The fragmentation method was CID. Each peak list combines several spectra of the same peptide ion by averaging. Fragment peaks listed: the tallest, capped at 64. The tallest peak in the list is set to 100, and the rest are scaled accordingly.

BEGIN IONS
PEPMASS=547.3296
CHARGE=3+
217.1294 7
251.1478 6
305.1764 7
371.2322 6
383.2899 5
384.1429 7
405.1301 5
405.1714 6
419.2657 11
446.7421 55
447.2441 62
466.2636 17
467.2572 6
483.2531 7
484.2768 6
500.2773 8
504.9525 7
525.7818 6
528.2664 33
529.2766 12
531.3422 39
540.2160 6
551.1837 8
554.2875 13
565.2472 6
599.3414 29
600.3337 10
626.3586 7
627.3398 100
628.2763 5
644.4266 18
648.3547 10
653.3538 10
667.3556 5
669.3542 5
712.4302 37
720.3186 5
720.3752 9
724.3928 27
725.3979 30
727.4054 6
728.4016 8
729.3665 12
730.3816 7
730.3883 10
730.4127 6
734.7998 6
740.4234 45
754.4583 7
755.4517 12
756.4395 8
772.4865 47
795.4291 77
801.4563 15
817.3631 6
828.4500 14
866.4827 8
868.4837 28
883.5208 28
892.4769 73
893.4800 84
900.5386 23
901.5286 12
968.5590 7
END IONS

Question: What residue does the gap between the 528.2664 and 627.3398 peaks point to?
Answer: Observed difference: 99.0734. Matching residue: valine (V). Residue mass: 99.0684.

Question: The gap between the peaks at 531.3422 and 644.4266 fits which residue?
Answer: Spacing 113.0844 -> leucine or isoleucine (L/I), residue mass 113.0841.

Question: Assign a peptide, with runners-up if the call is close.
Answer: RLEEVLQQLILASK
Confidence: 0.99

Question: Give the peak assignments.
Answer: y3 (305.18), y5 (531.34), y6 (644.43), y7 (772.49), y8 (900.54), b4 (528.27), b5 (627.34), b6 (740.42), b7 (868.48), y7-H2O (754.46), y7-NH3 (755.45), y8-NH3 (883.52), a3 (371.23), a4 (500.28), a5 (599.34), a6 (712.43), b4 isotope (529.28), y8 isotope (901.53)